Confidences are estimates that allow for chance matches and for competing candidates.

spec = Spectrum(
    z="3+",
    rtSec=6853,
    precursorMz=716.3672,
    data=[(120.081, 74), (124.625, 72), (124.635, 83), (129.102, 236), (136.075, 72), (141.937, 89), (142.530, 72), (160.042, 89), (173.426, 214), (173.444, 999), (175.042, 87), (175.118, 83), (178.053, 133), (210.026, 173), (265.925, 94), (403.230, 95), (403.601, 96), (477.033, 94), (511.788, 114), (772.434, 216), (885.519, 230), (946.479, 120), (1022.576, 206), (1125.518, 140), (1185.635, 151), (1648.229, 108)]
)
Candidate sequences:
* KQDYEQAVYHLQQLLDR, highly likely
Modified residues: none
Chemical formula: C95H147N27O30
Calculated monoisotopic mass: 2146.0807 Da
Intensity explained: 33%
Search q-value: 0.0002
Species: Mus musculus
Precursor neutral mass: 2146.080 Da
Order taken from the database: K1-V8, Q12-L14, L15-D16
Assignments: 120.08 = b2-H2O^2, 136.08 = imm(Y), 175.12 = y1, 403.23 = y3, 511.79 = y8^2, 772.43 = y6, 885.52 = y7, 1022.58 = y8, 1125.52 = b9, 1185.64 = y9

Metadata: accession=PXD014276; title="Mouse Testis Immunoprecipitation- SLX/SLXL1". Sample from Mus musculus. The sample: material: testis lysate; treatment: SLX/SLXL1 antibody immunoprecipitation. Enzyme: trypsin. Peptide fragmentation: HCD.